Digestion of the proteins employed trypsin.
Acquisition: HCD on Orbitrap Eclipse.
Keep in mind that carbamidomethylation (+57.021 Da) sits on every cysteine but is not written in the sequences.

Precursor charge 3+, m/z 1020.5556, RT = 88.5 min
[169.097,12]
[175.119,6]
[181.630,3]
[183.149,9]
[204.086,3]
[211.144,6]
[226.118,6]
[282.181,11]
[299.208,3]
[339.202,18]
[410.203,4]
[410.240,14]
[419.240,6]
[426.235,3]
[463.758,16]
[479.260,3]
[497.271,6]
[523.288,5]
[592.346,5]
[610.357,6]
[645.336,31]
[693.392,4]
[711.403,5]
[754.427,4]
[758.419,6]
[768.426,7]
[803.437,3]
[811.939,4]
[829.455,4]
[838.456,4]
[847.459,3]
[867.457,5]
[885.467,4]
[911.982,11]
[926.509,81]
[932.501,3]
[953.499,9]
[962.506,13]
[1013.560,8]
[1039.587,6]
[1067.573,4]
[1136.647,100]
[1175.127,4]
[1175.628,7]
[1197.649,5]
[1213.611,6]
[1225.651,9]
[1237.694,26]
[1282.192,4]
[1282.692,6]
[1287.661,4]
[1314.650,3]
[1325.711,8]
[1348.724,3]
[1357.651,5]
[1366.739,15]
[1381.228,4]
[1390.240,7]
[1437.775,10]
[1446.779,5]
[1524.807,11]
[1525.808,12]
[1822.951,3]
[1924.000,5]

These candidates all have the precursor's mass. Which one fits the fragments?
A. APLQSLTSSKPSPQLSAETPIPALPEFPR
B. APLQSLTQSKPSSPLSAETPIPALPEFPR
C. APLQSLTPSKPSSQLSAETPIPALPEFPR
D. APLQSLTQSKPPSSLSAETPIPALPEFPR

A, that is, APLQSLTSSKPSPQLSAETPIPALPEFPR.

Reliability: 95%
Explained peaks: 169.10 = b2+; 175.12 = y1+; 183.15 = int. PL-CO; 211.14 = int. PL; 226.12 = int. PQ; 282.18 = b3+; 339.20 = int. PLQ; 410.20 = int. PSPQ; 410.24 = b4+; 419.24 = y3+; 426.24 = int. PLQS; 463.76 = y8++; 479.26 = b5-H2O+; 497.27 = b5+; 523.29 = int. PSPQL; 592.35 = b6-H2O+; 610.36 = b6+; 645.34 = y5+; 693.39 = b7-H2O+; 711.40 = b7+; 758.42 = y6+; 768.43 = b15++; 811.94 = b16++; 829.46 = y7+; 838.46 = b17-H2O++; 847.46 = b17++; 867.46 = b9-H2O+; 885.47 = b9+; 911.98 = b18++; 926.51 = y8+; 953.50 = b19-H2O++; 962.51 = b19++; 1013.56 = b10+; 1039.59 = y9+; 1067.57 = b21++; 1136.65 = y10+; 1175.13 = y22++; 1175.63 = y22++ isotope; 1197.65 = b12+; 1225.65 = y23++; 1237.69 = y11+; 1282.19 = y24++; 1282.69 = y24++ isotope; 1325.71 = y25++; 1348.72 = y12-H2O+; 1366.74 = y12+; 1381.23 = y26-NH3++; 1437.78 = y13+; 1524.81 = y14+; 1525.81 = y14+ isotope; 1822.95 = b18+; 1924.00 = b19+